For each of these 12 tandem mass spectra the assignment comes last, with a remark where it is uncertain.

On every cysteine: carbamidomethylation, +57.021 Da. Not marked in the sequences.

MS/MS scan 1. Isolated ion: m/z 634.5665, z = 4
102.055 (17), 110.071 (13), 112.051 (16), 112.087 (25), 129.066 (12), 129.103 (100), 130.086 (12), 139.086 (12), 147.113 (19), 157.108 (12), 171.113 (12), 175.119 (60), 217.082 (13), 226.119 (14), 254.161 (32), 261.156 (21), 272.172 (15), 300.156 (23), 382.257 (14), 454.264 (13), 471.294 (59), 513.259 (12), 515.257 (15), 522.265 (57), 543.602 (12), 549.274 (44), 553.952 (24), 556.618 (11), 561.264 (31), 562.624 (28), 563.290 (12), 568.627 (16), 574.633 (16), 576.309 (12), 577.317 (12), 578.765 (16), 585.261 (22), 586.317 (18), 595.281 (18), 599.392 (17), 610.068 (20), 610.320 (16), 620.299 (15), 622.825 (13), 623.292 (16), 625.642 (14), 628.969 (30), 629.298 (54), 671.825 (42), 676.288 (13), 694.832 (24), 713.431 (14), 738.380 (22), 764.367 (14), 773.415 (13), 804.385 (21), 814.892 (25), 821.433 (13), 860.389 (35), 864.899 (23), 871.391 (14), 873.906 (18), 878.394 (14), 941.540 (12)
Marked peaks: none
Putative IDs: unknown

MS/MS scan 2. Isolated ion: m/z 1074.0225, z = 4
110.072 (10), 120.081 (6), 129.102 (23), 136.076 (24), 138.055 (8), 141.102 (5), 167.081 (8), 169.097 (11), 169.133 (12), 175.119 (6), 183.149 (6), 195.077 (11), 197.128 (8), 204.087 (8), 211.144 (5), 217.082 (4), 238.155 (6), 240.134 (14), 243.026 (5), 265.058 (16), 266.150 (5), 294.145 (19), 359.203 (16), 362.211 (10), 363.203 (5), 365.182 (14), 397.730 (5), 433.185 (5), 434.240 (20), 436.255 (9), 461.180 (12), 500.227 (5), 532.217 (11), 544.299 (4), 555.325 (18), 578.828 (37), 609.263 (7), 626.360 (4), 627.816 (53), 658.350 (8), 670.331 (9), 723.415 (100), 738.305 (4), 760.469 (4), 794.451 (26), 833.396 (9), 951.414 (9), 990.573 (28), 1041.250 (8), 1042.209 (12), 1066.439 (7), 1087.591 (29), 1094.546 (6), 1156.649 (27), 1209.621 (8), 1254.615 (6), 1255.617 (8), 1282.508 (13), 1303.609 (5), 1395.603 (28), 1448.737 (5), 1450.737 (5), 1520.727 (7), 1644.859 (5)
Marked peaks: none
Putative IDs: unassigned

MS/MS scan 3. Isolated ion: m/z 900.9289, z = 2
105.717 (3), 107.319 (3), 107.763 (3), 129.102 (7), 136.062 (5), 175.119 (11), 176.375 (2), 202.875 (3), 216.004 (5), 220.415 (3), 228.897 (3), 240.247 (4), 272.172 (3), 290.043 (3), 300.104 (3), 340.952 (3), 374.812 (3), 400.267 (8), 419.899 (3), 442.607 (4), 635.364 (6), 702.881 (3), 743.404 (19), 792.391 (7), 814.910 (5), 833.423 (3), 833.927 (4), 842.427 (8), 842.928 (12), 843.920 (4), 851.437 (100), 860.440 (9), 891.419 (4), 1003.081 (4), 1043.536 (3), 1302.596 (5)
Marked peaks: none
Putative IDs: not identified

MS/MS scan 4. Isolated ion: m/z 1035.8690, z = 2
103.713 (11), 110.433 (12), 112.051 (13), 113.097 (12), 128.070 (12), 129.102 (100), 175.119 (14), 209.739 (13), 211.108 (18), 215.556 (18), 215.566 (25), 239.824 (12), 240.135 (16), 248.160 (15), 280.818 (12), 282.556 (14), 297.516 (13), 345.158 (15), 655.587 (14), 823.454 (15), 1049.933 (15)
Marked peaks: none
Putative IDs: no reliable match

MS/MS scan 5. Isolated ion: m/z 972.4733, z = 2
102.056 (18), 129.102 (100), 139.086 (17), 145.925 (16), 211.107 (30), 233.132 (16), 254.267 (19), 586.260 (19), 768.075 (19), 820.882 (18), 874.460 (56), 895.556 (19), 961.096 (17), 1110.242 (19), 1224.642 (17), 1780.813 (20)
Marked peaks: none
Putative IDs: unassigned

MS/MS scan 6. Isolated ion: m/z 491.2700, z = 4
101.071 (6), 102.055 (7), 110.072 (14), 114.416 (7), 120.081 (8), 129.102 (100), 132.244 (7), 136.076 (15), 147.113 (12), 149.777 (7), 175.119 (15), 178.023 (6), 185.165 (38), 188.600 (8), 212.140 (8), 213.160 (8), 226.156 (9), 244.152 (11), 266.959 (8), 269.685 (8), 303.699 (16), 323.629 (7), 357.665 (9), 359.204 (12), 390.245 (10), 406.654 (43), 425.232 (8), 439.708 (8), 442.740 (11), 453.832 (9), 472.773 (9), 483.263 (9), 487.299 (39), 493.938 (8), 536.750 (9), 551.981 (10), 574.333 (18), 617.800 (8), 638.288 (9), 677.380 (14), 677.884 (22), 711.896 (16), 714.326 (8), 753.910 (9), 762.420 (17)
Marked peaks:
129.10,y1-H2O+
487.30,y4+
185.17,a2+
677.88,y12++ isotope
574.33,y5+
762.42,y14-H3PO4++
711.90,y13-H3PO4++
677.38,y12++
147.11,y1+
244.15,y4++
390.25,y3+
213.16,b2+
102.06,imm. E
101.07,imm. Q
Putative IDs:
- VLKTS[+79.9663]PVREIGQSPSRK [probable, 95%]
Calculated mass: 1961.0459 Da
Share of listed intensity explained: 50%
Protein match: FYVE, RhoGEF and PH domain-containing protein 6 (FGD6, Q6ZV73)

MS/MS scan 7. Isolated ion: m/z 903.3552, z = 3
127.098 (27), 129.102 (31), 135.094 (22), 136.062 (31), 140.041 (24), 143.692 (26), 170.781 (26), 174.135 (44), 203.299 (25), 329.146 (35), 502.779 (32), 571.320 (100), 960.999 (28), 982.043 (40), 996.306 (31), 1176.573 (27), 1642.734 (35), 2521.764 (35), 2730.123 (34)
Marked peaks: none
Putative IDs: none found

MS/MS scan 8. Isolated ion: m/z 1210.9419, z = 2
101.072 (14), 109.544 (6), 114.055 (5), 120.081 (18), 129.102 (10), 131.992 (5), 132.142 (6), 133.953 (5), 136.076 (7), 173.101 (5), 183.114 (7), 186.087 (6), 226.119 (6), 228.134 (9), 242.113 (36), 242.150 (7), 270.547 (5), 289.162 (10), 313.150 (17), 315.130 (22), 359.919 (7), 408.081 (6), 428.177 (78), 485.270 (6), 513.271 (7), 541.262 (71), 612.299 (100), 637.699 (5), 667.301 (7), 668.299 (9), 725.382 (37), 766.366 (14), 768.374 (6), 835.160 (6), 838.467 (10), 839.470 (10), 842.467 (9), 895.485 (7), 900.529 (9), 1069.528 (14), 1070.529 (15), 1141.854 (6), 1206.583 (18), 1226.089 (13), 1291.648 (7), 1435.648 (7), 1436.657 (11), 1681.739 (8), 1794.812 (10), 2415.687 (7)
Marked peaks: none
Putative IDs: unidentified

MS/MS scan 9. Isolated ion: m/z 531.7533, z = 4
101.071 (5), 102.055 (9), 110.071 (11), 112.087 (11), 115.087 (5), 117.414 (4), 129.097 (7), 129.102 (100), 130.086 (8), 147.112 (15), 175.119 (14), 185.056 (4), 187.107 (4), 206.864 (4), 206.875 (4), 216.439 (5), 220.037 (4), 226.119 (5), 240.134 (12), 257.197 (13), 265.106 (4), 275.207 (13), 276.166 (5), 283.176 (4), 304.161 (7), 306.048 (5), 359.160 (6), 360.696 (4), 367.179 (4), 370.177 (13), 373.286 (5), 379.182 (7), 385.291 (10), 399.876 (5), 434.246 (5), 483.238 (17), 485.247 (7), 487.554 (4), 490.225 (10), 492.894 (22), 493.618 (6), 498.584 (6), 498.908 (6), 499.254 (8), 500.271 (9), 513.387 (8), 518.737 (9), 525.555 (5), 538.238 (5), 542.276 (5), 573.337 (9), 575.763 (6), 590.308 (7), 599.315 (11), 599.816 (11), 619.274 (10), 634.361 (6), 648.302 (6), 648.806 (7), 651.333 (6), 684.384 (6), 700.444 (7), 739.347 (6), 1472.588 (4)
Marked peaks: none
Putative IDs: unidentified

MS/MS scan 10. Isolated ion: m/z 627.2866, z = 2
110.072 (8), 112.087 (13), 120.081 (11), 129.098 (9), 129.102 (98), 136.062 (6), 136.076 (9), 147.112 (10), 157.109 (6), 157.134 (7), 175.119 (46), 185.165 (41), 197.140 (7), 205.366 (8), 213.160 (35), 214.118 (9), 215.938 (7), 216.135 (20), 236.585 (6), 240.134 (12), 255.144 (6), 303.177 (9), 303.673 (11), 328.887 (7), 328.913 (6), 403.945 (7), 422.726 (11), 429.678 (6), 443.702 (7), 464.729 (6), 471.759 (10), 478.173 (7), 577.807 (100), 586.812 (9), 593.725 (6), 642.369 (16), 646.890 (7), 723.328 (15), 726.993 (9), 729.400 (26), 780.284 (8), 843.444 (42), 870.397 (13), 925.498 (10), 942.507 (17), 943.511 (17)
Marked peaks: none
Putative IDs: no peptide assigned

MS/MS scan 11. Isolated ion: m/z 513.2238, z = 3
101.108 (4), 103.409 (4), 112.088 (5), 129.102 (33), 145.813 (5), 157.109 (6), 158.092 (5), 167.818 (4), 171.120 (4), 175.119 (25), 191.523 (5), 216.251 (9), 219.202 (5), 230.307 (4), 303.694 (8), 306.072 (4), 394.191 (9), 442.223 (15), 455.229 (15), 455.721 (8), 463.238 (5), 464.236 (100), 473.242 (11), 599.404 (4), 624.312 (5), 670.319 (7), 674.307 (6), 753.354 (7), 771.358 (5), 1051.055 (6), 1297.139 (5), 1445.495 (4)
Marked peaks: none
Putative IDs: no reliable match

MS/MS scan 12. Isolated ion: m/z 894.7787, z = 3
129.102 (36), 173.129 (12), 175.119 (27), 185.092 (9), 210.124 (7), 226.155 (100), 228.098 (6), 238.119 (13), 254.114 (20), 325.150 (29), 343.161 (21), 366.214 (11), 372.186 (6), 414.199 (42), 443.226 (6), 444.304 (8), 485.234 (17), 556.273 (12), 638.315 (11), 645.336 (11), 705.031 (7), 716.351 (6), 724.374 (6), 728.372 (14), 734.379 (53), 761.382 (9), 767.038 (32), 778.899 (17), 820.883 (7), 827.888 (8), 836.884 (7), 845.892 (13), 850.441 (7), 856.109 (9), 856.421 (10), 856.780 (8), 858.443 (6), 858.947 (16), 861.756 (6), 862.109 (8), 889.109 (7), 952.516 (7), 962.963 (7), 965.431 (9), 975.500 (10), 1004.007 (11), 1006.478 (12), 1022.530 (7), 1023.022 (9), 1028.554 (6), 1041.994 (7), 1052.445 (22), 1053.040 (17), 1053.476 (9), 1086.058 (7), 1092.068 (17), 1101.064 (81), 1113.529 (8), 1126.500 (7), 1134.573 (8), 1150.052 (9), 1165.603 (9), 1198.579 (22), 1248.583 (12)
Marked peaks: none
Putative IDs: no confident match

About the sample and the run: Organism of origin: Homo sapiens. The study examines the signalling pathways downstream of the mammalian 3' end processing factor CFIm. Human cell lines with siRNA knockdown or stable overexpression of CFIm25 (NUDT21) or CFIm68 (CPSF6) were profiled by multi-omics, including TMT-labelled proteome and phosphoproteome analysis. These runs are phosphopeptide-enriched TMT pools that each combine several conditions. The peptides were measured on Q Exactive HF.